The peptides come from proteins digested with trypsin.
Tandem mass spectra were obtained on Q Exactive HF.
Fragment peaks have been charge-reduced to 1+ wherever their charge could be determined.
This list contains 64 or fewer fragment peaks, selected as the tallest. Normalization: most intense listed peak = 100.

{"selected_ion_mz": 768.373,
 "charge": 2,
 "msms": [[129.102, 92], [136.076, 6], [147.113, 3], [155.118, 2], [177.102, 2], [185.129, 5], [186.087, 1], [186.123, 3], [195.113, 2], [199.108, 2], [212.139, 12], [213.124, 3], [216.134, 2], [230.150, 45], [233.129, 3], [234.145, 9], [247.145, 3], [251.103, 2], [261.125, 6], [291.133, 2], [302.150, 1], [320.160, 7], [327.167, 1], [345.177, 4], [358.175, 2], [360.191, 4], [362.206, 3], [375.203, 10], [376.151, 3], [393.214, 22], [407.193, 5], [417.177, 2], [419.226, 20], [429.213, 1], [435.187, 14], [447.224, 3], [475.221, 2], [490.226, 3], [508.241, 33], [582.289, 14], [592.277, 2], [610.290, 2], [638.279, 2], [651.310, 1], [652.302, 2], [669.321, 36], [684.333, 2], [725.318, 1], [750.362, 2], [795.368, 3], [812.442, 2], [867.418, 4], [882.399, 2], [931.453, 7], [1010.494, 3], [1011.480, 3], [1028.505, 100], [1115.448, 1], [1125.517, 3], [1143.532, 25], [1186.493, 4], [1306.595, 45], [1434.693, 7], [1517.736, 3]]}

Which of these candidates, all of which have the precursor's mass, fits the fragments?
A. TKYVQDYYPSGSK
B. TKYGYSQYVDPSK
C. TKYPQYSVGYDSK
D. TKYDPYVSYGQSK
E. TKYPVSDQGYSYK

D, that is, TKYDPYVSYGQSK.

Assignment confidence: very strong, 99%
Peak labels: {"1028.505": "y9", "129.102": "y1-H2O", "230.150": "b2", "1306.595": "y11", "669.321": "y6", "508.241": "b4", "1143.532": "y10", "393.214": "b3", "419.226": "y4", "582.289": "y5", "212.139": "b2-H2O", "375.203": "b3-H2O", "234.145": "y2", "931.453": "y8", "1434.693": "y12", "136.076": "immonium Y", "261.125": "PY internal", "407.193": "KYD internal", "360.191": "PYV internal", "867.418": "b7", "345.177": "y3-NH3", "1011.480": "y9-NH3", "233.129": "PY-CO internal", "213.124": "b2-NH3", "376.151": "YDP internal", "147.113": "y1", "1125.517": "y10-H2O", "1010.494": "y9-H2O", "447.224": "PYVS internal", "362.206": "y3", "490.226": "b4-H2O", "251.103": "SY internal", "475.221": "DPYV internal", "216.134": "y2-H2O", "610.290": "PYVSY internal", "651.310": "y6-H2O", "186.087": "GQ internal"}